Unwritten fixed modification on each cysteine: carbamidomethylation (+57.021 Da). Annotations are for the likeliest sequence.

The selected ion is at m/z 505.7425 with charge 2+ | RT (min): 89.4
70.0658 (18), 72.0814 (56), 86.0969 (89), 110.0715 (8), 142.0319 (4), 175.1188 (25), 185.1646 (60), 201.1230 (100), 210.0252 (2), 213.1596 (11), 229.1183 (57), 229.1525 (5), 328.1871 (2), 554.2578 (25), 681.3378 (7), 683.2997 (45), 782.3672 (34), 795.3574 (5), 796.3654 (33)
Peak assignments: 175.1188: y1, 554.2578: y4, 683.2997: y5, 782.3672: y6, 229.1183: b2, 328.1871: b3, 201.1230: a2, 185.1646: internal LV-CO, 213.1596: internal LV, 72.0814: immonium V, 86.0969: immonium L/I
Likeliest peptide: DLVESYER (99%)
PTMs: none; Chemical formula: C43H67N11O17; Monoisotopic mass: 1009.4716 Da; Matched intensity: 86%; Backbone bonds with an ion: 4 of 7; Source protein: Uncharacterized protein (PP_5477, A0A140FW30); Protein positions: 40-47; Organism: Pseudomonas putida; Measured neutral mass: 1009.470 Da

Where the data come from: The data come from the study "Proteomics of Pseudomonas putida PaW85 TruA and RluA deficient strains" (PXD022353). Species sampled: Pseudomonas putida KT2440. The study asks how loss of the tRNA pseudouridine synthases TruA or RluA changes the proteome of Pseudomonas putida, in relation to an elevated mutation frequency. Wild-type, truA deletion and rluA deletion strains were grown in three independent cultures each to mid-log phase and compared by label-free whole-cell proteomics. Sample conditions: strain: PaW85 (KT2440 isogenic); material: whole cells; genotype: truA deletion; medium: M9 glucose + casamino acids; time: mid-log phase. The proteins were cleaved with trypsin. The mass spectrometer was LTQ Orbitrap XL.